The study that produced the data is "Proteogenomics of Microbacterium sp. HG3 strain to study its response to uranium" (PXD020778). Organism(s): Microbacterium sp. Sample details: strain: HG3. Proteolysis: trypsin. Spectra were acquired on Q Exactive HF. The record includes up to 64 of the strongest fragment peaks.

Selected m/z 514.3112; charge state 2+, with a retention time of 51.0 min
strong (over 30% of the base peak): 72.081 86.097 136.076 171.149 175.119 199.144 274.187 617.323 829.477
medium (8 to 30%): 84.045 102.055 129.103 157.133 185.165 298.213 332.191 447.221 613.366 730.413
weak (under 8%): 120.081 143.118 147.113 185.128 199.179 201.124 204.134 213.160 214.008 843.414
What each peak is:
* 147.113 = y(1) +K
* 204.134 = y(2) +G
* 332.191 = y(4) +GA
* 447.221 = y(5) +N[Deamidated]
* 617.323 = y(7) +GL
* 730.413 = y(8) +L
* 829.477 = y(9) +V
* 199.144 = b(2) +VV
* 298.213 = b(3) +V
* 129.103 = y(1)-H2O
* 171.149 = a(2)
* 185.165 = VL-CO internal
* 213.160 = VL internal
* 72.081 = immonium V
* 86.097 = immonium L/I
Possible peptides:
  VVVLGLN[Deamidated]GAGK	high
Chemical formula: C46H82N12O14 | Precursor mass error: +0.5 ppm | Matched intensity: 73% | Bonds covered: 7 of 10 | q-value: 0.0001 | Order taken from the database: G5-L6, G8-A9